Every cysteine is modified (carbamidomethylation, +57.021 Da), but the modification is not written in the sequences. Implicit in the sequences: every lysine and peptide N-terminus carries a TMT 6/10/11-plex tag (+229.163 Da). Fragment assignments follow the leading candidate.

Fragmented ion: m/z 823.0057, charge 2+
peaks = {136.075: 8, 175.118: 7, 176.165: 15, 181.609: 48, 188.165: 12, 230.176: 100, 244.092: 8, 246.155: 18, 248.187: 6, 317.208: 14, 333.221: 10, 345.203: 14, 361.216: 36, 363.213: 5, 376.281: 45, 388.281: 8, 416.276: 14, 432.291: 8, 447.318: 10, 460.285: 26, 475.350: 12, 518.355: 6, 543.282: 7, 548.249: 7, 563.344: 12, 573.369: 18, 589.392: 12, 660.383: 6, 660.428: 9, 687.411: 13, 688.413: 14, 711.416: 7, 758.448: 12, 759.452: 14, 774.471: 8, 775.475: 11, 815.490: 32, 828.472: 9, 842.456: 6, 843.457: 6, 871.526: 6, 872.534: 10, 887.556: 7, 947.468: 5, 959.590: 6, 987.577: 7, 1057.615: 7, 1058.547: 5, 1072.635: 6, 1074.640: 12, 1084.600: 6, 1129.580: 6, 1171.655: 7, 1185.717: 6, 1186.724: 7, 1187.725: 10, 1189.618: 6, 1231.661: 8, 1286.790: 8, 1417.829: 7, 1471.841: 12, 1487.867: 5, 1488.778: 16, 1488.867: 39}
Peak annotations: [(333.221, "a1"), (361.216, "b1"), (376.281, "y1"), (432.291, "a2"), (460.285, "b2"), (475.350, "y2"), (573.369, "b3"), (589.392, "y3"), (660.428, "y4"), (687.411, "b4"), (758.448, "b5"), (774.471, "y5"), (871.526, "b6"), (887.556, "y6"), (1072.635, "y8"), (1185.717, "y9"), (1186.724, "y9 isotope"), (1187.725, "y9 2nd isotope")]
Proposed sequence: MVINALNANVK
Probability correct: 0.99
Elemental formula: C67[13C]8H131N17[15N]2O19S | Monoisotopic mass: 1643.9798 Da | Mass error: +10.3 ppm | Cleavages seen: 10 of 10

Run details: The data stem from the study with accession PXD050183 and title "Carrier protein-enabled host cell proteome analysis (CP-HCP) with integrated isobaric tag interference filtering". The analysed material came from Escherichia coli. The sample: strain: DH5-alpha; material: cell lysate digest; medium: LB broth. Enzymatic digestion was performed using trypsin. MS/MS on Orbitrap Fusion, fragmentation by HCD.